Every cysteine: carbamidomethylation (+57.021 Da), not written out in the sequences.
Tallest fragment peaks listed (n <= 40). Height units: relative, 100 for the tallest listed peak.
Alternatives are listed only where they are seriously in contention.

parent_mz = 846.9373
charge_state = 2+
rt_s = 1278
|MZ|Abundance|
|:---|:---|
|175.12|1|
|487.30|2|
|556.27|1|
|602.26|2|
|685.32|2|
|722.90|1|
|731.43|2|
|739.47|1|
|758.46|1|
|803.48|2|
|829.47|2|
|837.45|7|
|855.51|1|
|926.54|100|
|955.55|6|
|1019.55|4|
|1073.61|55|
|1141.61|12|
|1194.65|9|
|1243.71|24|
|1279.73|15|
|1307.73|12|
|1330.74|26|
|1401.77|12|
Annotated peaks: y1 at 175.12, y5 at 487.30, b7-CH4SO at 556.27, b7-H2O at 602.26, y8 at 758.46, y9 at 829.47, y10 at 926.54, y11 at 1073.61, y13 at 1243.71, y14 at 1330.74, y15 at 1401.77
Shortlist:
1) GSM[Oxidation]ASGLFPAGTIAAGLR	0.99
PTMs: oxidation on M3
Formula: C73H121N21O23S
Monoisotopic mass: 1691.8665 Da
Mass error: -3.8 ppm
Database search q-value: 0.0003
Protein: Uncharacterized protein (BN1205_083300, B9PTP9)
Measured neutral mass: 1691.860 Da
Order not shown by the fragments: G1-M3, G6-L7, G11-I13, A14-L17

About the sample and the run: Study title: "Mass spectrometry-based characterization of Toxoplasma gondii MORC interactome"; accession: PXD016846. The study covers Toxoplasma gondii RH and Toxoplasma gondii PRU. The study asks which proteins bind the Toxoplasma gondii MORC protein, a transcriptional repressor of sexual commitment. HA-Flag-tagged MORC was affinity purified from tachyzoites of two strains (RH and Pru, both lacking ku80), and the co-purified proteins were separated by gel and identified by tandem mass spectrometry. Sample conditions: genotype: HA-Flag-tagged MORC, ku80 knockout; material: parasite cell extract, affinity purified eluate gel band; treatment: anti-FLAG pull-down of MORC. The peptides result from digestion with trypsin.